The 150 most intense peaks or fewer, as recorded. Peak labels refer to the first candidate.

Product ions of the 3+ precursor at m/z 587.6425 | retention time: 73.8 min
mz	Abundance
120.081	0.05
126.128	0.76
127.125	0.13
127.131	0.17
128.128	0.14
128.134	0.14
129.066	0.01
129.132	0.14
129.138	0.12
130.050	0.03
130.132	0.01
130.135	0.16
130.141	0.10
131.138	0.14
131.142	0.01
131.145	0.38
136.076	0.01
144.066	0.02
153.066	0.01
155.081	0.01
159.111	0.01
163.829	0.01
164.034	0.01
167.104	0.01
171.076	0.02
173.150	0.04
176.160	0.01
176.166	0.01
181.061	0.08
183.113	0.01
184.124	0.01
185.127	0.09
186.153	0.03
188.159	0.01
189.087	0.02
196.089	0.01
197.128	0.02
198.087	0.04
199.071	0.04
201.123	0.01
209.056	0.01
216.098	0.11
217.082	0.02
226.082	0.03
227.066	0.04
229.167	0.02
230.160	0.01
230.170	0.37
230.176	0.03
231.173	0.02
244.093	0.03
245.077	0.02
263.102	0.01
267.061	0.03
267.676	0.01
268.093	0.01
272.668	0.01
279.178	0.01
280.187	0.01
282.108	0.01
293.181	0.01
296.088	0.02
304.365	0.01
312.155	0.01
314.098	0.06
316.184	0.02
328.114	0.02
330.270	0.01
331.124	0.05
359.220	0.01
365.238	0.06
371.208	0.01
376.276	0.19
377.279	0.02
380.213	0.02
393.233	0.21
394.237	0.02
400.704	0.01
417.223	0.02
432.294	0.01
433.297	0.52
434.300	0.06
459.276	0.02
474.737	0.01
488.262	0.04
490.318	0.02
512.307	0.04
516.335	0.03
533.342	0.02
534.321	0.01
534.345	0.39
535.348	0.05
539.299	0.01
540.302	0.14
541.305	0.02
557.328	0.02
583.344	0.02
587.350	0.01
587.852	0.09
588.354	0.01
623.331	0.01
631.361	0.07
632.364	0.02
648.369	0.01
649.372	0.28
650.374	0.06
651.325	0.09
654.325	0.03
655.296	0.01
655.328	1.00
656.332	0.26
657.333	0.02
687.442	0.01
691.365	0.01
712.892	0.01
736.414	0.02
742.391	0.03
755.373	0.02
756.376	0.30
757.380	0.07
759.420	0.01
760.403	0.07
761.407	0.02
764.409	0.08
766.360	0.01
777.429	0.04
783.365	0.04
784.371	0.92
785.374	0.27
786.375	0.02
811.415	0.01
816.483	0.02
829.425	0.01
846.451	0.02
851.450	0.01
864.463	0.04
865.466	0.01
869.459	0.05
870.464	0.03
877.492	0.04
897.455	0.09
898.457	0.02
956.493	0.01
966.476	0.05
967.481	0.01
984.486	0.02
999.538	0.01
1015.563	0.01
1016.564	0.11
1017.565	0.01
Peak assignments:
m/z 376.276: y1 +K[TMT6plex]
m/z 433.297: y2 +G
m/z 534.345: y3 +T
m/z 267.676: y3(2+)
m/z 649.372: y4 +D
m/z 777.429: y5 +Q
m/z 864.463: y6 +S
m/z 393.233: b1 +[TMT6plex]-Y
m/z 540.302: b2 +F
m/z 655.328: b3 +D
m/z 784.371: b4 +E
m/z 897.455: b5 +I
m/z 984.486: b6 +S
m/z 516.335: y3-H2O
m/z 631.361: y4-H2O
m/z 316.184: y4-H2O(2+)
m/z 759.420: y5-H2O
m/z 760.403: y5-NH3
m/z 380.213: y5-H2O(2+)
m/z 846.451: y6-H2O
m/z 766.360: b4-H2O
m/z 966.476: b6-H2O
m/z 365.238: a1
m/z 512.307: a2
m/z 756.376: a4
m/z 869.459: a5
m/z 956.493: a6
m/z 183.113: int IS-H2O
m/z 189.087: int DT-CO
m/z 198.087: int SQ-H2O
m/z 199.071: int DT-H2O
m/z 201.123: int IS
m/z 216.098: int SQ
m/z 217.082: int DT
m/z 227.066: int DE-H2O
m/z 244.093: int QD
m/z 245.077: int DE
m/z 263.102: int FD
m/z 331.124: int SQD
m/z 120.081: Imm-F
m/z 136.076: Imm-Y
m/z 230.170: tag ion
m/z 126.128: reporter
m/z 127.125: reporter
m/z 127.131: reporter
m/z 128.128: reporter
m/z 128.134: reporter
m/z 129.132: reporter
m/z 129.138: reporter
m/z 130.132: reporter
m/z 130.135: reporter
m/z 130.141: reporter
m/z 131.138: reporter
m/z 131.142: reporter
m/z 131.145: reporter
m/z 231.173: tag ion+i
m/z 377.279: y1+i
m/z 394.237: b1+i
m/z 434.300: y2+i
m/z 535.348: y3+i
m/z 541.305: b2+i
m/z 632.364: y4-H2O+i
m/z 650.374: y4+i
m/z 656.332: b3+i
m/z 657.333: b3+2i
m/z 757.380: a4+i
m/z 761.407: y5-NH3+i
m/z 785.374: b4+i
m/z 786.375: b4+2i
m/z 865.466: y6+i
m/z 870.464: a5+i
m/z 898.457: b5+i
m/z 967.481: b6-H2O+i
Likeliest peptide: [TMT6plex]-YFDEISQDTGK[TMT6plex] (prob. 0.99)
Modified residues: a TMT 6/10/11-plex tag on the N-terminus and a TMT 6/10/11-plex tag on K11; Calculated monoisotopic mass: 1759.9034 Da; Precursor error: +1.3 ppm; Explained intensity: 84%; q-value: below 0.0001; From protein: Eukaryotic peptide chain release factor subunit 1 (ETF1, P62495); Location: 290-300; Taxon: Homo sapiens; Stretches of unproven order: none

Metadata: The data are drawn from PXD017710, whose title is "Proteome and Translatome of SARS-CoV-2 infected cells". Taxonomy: Homo sapiens. Recorded for this sample: run type: fraction series; material: cells; fraction: 3. The peptides result from digestion with trypsin. Measured on Q Exactive HF (HCD).